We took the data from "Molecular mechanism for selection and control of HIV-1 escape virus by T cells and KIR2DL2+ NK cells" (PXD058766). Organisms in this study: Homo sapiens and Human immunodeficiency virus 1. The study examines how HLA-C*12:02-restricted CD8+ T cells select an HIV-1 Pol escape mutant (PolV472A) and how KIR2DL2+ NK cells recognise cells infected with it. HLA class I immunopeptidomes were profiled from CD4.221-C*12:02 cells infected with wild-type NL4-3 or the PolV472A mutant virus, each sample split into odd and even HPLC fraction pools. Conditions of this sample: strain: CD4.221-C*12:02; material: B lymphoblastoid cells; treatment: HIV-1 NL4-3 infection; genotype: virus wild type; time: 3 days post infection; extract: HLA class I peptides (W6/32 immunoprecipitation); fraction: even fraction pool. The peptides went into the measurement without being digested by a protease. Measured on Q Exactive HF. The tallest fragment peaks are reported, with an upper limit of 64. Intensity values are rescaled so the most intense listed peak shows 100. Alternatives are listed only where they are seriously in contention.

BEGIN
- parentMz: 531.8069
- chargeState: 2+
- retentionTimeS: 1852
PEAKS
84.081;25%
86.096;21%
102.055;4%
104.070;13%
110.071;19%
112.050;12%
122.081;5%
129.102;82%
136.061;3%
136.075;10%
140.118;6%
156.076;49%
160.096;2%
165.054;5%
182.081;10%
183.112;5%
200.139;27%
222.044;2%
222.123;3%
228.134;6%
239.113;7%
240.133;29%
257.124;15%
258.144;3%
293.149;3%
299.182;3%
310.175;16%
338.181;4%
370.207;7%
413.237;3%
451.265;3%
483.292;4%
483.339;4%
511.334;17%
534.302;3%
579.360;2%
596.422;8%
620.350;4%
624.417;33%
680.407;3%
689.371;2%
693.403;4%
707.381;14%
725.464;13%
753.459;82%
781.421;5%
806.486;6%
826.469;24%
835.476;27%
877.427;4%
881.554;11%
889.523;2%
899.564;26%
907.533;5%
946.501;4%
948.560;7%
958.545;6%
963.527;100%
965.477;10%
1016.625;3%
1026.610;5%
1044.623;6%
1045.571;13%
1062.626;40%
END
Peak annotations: immonium K-NH3 at 84.081 | immonium L/I at 86.096 | immonium H at 110.071 | y_1 at 156.076 | a_2 at 200.139 | b_2 at 228.134 | y_2-H2O at 239.113 | y_2 at 257.124 | int(SHI) at 338.181 | y_3 at 370.207 | int(SHIL) at 451.265 | y_4 at 483.292 | y_5 at 620.350 | y_6-H2O at 689.371 | b_6 at 693.403 | y_6 at 707.381 | b_7 at 806.486 | y_7 at 835.476 | b_8-H2O at 889.523 | b_8 at 907.533 | y_8 at 948.560
Call: NLKSHILTH
Confidence: 0.99
Modifications: none
Theoretical neutral mass: 1061.5982 Da
Error: +1.0 ppm
Intensity explained: 29%
Bond coverage: 8 of 8
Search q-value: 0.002
Protein's organism: Homo sapiens
Residues the ladder does not order: none